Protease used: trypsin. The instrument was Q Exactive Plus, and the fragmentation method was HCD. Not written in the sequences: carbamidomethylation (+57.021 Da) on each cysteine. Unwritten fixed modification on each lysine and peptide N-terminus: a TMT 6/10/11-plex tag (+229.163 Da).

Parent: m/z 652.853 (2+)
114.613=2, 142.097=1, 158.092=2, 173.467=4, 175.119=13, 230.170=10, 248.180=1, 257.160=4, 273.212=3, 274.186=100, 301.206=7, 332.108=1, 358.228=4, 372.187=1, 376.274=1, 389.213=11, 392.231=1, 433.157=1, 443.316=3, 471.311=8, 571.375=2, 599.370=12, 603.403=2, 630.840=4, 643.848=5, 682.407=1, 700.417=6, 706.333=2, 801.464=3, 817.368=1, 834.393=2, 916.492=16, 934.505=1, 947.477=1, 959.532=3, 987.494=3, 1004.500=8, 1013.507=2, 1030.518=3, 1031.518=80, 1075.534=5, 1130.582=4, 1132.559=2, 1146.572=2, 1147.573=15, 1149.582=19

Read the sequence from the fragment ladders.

Charge 2+ and m/z 652.853 put the neutral mass of the precursor at 1303.691 Da.

y ions in order from the C-terminus, measured from water plus a proton (19.018):
y1 175.119: +156.101 = R
y2 274.186: +99.067 = V
y3 389.213: +115.027 = D
y 706.333: +317.120 = a gap that fits M + W (order open)
y 834.393: +128.060 = Q
y 947.477: +113.084 = L/I
y 1004.500: +57.023 = G
From the end of the y ladder to the whole peptide (MH+): 300.20 = A with the terminal +229.16

b ladder (N-terminus first), start = proton (1.007):
b1 301.206: +300.199 = A with the terminal +229.16
b2 358.228: +57.022 = G
b3 471.311: +113.083 = L/I
b4 599.370: +128.059 = Q
b5 700.417: +101.047 = T
b6 801.464: +101.047 = T
b7 916.492: +115.028 = D
b8 1031.518: +115.026 = D
b9 1130.582: +99.064 = V
Whole peptide (MH+, less water) minus the last b ion: 156.11 = R

Sequence matched: AGLQTTDDVR (theoretical mass 1303.693 Da). The mass differences alone cannot distinguish L from I.

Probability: 99%
Marked peaks:
274.19	y(2)
1031.52	b(8)
916.49	b(7)
175.12	y(1)
599.37	b(4)
389.21	y(3)
230.17	intact tag
471.31	b(3)
1004.50	y(9)
301.21	b(1)
700.42	b(5)
643.85	precursor-H2O++
257.16	y(2)-NH3
358.23	b(2)
1130.58	b(9)
273.21	a(1)
443.32	a(3)
801.46	b(6)
158.09	y(1)-NH3
1013.51	b(8)-H2O
834.39	y(7)
706.33	y(6)
571.38	a(4)
332.11	TDD internal
947.48	y(8)
433.16	TTDD internal
682.41	b(5)-H2O
817.37	y(7)-NH3
372.19	y(3)-NH3